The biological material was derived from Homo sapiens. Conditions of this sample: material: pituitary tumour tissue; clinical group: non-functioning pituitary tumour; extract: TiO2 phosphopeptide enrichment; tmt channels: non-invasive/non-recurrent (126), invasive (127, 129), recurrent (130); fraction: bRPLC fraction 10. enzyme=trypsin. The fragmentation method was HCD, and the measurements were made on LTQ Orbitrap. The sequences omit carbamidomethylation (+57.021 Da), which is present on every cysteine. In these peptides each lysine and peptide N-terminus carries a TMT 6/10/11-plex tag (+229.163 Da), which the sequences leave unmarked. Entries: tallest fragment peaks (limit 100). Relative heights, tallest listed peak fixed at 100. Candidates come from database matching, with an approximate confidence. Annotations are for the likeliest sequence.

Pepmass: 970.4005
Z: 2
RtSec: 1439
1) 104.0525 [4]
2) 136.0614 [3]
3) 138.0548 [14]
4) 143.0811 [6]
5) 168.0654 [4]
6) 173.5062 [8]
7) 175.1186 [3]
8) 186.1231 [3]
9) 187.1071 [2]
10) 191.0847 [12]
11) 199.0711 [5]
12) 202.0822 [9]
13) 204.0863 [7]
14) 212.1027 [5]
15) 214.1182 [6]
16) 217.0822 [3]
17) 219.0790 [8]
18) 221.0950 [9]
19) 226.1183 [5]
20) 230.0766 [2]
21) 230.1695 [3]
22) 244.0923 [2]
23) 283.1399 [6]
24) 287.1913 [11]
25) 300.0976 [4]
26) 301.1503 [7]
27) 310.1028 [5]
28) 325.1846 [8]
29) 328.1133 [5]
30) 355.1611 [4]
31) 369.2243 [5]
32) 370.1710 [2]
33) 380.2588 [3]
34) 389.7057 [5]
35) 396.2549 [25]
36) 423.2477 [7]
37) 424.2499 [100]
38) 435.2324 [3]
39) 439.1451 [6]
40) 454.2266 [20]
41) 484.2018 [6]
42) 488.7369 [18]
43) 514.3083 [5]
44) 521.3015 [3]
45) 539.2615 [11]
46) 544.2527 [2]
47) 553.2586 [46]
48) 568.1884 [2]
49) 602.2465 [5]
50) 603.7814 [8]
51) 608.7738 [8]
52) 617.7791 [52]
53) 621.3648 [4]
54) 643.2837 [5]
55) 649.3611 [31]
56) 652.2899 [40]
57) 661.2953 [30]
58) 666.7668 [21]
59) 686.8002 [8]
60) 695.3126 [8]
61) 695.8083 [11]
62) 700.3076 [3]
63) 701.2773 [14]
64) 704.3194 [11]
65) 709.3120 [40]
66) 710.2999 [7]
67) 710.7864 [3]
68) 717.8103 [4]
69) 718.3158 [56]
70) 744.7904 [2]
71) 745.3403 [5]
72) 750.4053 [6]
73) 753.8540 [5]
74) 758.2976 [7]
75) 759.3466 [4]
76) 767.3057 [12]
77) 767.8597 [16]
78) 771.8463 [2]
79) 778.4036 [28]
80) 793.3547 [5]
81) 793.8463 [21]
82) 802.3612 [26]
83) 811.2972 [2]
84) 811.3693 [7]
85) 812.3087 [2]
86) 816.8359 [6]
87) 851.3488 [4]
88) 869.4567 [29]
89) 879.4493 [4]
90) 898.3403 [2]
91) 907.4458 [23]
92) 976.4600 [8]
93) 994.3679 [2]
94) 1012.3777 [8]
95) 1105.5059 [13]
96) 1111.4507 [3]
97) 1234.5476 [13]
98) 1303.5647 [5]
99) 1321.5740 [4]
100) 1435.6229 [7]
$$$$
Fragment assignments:
- y2, 221.0950
- b1, 287.1913
- b2, 424.2499
- b3, 521.3015
- b4, 649.3611
- b5, 778.4036
- b6, 907.4458
- b8(2+), 602.2465
- b9(2+), 666.7668
- b11(2+), 767.3057
- b12(2+), 816.8359
- b7-H3PO4, 976.4600
- b7-H3PO4(2+), 488.7369
- b8-H3PO4, 1105.5059
- b8-H3PO4(2+), 553.2586
- b9-H3PO4, 1234.5476
- b9-H3PO4(2+), 617.7791
- b10-H3PO4, 1321.5740
- b10-H3PO4(2+), 661.2953
- b10-H2O(2+), 701.2773
- b11-H3PO4, 1435.6229
- b11-H3PO4(2+), 718.3158
- b11-H2O(2+), 758.2976
- b13-H3PO4(2+), 811.3693
- b13-H2O(2+), 851.3488
- a2, 396.2549
- a4, 621.3648
- a5, 750.4053
- a6, 879.4493
- int NV-CO, 186.1231
- int VS, 187.1071
- int SM-CO, 191.0847
- int ES-H2O, 199.0711
- int SN, 202.0822
- int NV, 214.1182
- int ES, 217.0822
- int SM, 219.0790
- int PQ, 226.1183
- int SNV-H2O, 283.1399
- int SNV, 301.1503
- int PQE, 355.1611
- int PQEE, 484.2018
- immonium M, 104.0525
- cleaved tag, 230.1695
First choice: GHPQEES(ph)EESNVSMA
Probability correct: 99%
Modifications: phosphorylation on S7
Chemical formula: C72[13C]4H120N20[15N]O34PS
Precursor error: -0.3 ppm
Share of listed intensity explained: 60%
Bonds covered: 11 of 14
Protein match: Secretogranin-1 (CHGB, P05060)
Residues: 305-319
Taxon: Homo sapiens
Measured neutral mass: 1938.786 Da
Order taken from the database: S7-E8, S10-N11, M14-A15